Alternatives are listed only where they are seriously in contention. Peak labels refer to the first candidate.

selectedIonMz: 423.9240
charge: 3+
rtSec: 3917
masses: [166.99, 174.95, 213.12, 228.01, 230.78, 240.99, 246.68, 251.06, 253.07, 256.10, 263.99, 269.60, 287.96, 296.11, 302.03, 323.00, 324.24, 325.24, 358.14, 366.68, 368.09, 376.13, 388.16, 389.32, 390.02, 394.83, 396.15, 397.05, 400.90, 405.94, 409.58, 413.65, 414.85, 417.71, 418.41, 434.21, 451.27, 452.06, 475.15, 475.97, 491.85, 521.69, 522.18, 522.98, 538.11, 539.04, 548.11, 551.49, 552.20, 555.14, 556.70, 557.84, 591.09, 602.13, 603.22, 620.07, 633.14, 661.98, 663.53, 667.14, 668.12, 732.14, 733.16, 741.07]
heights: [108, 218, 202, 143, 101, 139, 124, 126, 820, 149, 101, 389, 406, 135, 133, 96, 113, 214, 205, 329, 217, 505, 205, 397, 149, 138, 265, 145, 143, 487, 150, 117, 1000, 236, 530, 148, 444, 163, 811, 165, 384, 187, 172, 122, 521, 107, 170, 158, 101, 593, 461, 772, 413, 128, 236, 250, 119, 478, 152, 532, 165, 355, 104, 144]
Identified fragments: 174.95 = y1 +R; 287.96 = y2 +L; 538.11 = y4 +LH; 269.60 = y4++; 667.14 = y5 +E; 376.13 = b1 +(tmtpro)-A; 475.15 = b2 +V; 603.22 = b3 +Q; 732.14 = b4 +E; 366.68 = b4++; 491.85 = b6++ +LH; 548.11 = b7++ +L; 475.97 = b2 isotope; 539.04 = y4 isotope; 668.12 = y5 isotope; 733.16 = b4 isotope
Assignment: (tmtpro)-AVQELHLR
ID confidence: 99%
Modifications: a TMTpro tag on the N-terminus | Calculated monoisotopic mass: 1268.7526 Da | Bond coverage: 6 of 7 | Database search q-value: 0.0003 | Measured neutral mass: 1268.750 Da

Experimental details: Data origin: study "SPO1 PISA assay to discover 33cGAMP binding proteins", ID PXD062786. Organism: Bacillus phage SPO1. Infected lysate plus ligand (200 µM) heated 48–58 °C; soluble fraction reduced, alkylated, precipitated, trypsin/LysC digested, TMTpro 16-plex labelled, pooled, high-pH fractionated (6); Orbitrap Eclipse with FAIMS, 180-min nanoLC, SPS-MS3 quantification. Recorded for this sample: material: phage-infected cell lysate; extract: soluble protein after heat treatment (PISA); multiplexed conditions: buffer control, 3′3′-cGAMP 200 µM, 3′3′-cGG 200 µM; heat gradient 48–58 °C. Proteolysis was carried out with trypsin. Acquisition: CID on Orbitrap Eclipse. Fragment m/z values are accurate only to about 0.5.